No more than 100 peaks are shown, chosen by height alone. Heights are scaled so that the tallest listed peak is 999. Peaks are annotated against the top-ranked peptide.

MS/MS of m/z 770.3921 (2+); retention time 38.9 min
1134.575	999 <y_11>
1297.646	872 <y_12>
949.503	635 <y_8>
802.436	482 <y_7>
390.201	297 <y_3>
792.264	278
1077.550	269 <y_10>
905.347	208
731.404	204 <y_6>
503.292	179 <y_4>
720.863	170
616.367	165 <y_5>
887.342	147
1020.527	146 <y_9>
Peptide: IEYGGAFADLLNEK, probability 99%
Modified residues: none; Molecular formula: C70H106N16O23; Mass error: +5.2 ppm; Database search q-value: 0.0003

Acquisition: The biological source of the sample is Arabidopsis thaliana. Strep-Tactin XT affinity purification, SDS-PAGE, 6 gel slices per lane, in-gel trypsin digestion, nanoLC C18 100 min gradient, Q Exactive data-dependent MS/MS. Conditions of this sample: material: rosette leaf, StrepTactin affinity eluate. The digesting enzyme was trypsin. Instrument of acquisition: Q Exactive.